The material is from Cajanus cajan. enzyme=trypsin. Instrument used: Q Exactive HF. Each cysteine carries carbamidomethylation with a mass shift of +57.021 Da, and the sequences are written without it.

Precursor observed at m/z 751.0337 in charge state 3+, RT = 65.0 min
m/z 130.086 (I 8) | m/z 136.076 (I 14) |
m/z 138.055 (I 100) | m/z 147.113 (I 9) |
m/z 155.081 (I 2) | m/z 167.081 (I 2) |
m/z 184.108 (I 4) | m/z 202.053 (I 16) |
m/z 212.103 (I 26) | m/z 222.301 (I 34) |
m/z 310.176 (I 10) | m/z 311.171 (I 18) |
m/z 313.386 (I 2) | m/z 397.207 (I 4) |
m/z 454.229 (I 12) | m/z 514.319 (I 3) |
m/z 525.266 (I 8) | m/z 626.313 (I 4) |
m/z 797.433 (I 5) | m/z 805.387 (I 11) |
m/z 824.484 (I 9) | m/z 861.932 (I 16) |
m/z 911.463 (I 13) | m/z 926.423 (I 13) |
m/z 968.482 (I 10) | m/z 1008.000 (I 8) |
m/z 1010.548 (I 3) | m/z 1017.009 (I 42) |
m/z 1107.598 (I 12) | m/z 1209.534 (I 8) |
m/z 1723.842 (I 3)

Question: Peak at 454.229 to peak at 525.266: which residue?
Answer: The spacing of 71.037 matches alanine (A), whose residue mass is 71.037.

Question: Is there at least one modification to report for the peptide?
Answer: Yes. Modification entry: oxidation on M2.

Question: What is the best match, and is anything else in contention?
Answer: AM[Oxidation]PNVLMLRPADGNETAGSYK
ID confidence: 99%

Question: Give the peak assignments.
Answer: 130.086 y1-NH3, 136.076 immonium Y, 147.113 y1, 155.081 b2-CH4SO, 184.108 PN-CO internal, 212.103 PN internal, 310.176 y2, 311.171 PNV internal, 397.207 y3, 454.229 y4, 514.319 LMLR internal, 525.266 y5, 626.313 y6, 805.387 y15++, 861.932 y16++, 911.463 y17++, 926.423 y9, 968.482 y18++, 1008.000 y19-H2O++, 1017.009 y19++, 1209.534 y12